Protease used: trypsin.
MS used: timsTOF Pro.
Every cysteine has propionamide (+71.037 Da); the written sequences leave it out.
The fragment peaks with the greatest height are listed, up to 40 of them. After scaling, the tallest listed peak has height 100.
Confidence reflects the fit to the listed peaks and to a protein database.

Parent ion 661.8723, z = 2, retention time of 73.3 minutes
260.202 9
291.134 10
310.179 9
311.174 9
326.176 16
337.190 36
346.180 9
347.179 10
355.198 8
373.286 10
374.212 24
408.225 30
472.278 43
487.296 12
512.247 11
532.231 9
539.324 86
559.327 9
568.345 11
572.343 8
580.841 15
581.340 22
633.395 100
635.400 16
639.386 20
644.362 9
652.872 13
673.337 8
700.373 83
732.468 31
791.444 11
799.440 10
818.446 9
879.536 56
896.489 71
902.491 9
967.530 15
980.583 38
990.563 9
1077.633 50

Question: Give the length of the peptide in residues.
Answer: 12 residues.

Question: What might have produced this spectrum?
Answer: SGTPTFVPYLIK, 0.99

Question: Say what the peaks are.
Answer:
260.202 → y2
373.286 → y3
487.296 → int PYLI
539.324 → y9(2+)
580.841 → y10-18(2+)
581.340 → y10-17(2+)
633.395 → y5
652.872 → prec-18(2+)
732.468 → y6
879.536 → y7
980.583 → y8
1077.633 → y9